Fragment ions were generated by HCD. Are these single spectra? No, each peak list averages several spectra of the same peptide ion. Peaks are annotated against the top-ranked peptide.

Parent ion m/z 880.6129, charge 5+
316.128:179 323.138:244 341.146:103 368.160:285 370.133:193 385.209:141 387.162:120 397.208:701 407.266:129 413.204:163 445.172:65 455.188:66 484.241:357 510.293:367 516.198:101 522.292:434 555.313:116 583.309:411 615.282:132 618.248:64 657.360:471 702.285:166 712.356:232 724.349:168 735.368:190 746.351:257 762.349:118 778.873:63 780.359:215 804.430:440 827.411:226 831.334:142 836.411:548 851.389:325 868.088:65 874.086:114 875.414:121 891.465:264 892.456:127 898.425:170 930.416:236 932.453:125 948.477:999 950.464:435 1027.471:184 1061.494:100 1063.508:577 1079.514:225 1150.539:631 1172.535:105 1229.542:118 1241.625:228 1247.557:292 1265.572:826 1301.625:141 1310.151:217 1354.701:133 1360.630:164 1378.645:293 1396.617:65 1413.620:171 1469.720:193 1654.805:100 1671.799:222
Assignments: y3 = 397.21; y4 = 510.29; y5 = 657.36; y6 = 804.43; y7 = 891.47; y8 = 948.48; y9 = 1063.51; y10 = 1150.54; y12 = 1378.65; y15 = 1671.80; y15++ = 836.41; y23++ = 1310.15; b3 = 368.16; b7 = 780.36; b8 = 851.39; b9 = 950.46; b10 = 1079.51; b11 = 1265.57; y12-H2O = 1360.63; y14-H2O++ = 778.87; y15-NH3 = 1654.81; y15-H2O++ = 827.41; y23-NH3++ = 1301.63; b7-H2O = 762.35; b9-H2O = 932.45; b10-H2O = 1061.49; b11-H2O = 1247.56; int. EW = 316.13; int. PEN-H2O = 323.14; int. PEN = 341.15; int. SNGQ = 387.16; int. PPVL = 407.27; int. PSDI = 413.20; int. EWE = 445.17; int. PENN = 455.19; int. PSDIA = 484.24; int. PPVLD = 522.29; int. PSDIAV = 583.31; int. PENNY = 618.25; int. PENNYK = 746.35; y7 iso1 = 892.46
Rank 1: GFYPSDIAVEWESNGQPENNYKTTPPVLDSDGSFFLYSK
Probability: 90%
Other possibilities: none close
Modifications: none
Explained intensity: 78%
Residues the ladder does not order: G1-Y3, P4-I7, E12-Q16, P17-T24, P25-V27, L28-D29, Y37-K39